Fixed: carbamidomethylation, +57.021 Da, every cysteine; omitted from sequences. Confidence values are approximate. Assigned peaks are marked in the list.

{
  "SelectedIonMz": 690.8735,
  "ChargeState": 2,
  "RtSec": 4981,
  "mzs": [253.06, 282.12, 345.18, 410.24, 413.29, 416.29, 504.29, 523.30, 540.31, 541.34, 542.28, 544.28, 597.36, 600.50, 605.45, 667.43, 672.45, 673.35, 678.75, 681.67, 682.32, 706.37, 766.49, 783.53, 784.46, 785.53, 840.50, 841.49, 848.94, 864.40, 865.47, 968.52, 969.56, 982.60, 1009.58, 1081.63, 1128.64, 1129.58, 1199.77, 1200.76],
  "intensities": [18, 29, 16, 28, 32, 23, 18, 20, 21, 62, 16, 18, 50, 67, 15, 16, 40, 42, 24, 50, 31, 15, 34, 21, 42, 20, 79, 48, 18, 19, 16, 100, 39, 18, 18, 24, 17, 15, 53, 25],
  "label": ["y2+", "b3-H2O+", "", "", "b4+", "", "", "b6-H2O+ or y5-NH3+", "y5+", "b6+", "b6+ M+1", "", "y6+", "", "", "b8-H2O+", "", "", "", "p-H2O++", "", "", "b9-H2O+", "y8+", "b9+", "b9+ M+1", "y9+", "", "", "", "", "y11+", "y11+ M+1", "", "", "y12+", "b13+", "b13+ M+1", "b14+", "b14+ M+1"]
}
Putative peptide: ISVIGAGSVGSSLAY (confidence 0.99)
Modifications: none
Molecular formula: C61H101N15O21
Monoisotopic mass: 1379.7296 Da
Precursor error: +2.0 ppm
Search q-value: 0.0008
Protein match: L-lactate dehydrogenase (ldh, U1FA75)
Observed mass: 1379.732 Da
Cleavage: one end was not made by the enzyme
Residues whose order the peaks leave open: I1-V3, G5-A6, S8-V9, S11-L13

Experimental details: The sample analysed here came from Cutibacterium granulosum DSM 20700. The protein sample was treated with trypsin for digestion. Note that the data were acquired on Orbitrap Fusion Lumos with CID fragmentation. Fragments were measured at unit resolution, so match them within 0.5 m/z.